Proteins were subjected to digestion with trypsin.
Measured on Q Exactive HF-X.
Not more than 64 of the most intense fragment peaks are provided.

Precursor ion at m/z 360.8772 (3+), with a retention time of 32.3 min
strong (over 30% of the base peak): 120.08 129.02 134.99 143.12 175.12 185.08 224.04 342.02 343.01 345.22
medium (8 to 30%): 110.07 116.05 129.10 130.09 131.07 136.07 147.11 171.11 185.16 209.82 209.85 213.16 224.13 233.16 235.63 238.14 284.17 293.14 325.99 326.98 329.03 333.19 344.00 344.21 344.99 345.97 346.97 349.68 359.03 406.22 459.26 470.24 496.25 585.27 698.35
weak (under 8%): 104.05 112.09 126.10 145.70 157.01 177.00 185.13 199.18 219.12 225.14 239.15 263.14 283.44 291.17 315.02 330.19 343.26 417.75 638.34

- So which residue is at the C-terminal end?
  Arginine (R).

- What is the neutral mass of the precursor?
  1079.610 Da; that is (m/z − 1.00728) times 3.

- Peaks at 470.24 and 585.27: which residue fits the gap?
  The residue matching the gap of 115.03 is aspartate (D), residue mass 115.03.

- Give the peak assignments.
  143.12	a2
175.12	y1
470.24	y4
698.35	y6
585.27	y5
406.22	y7^2+
171.11	b2
110.07	H immonium
349.68	y6^2+
333.19	y3
235.63	y4^2+
293.14	y5^2+
112.09	R-NH3 immonium

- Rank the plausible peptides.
  GIVLLDHASR
ID confidence: very strong, 99%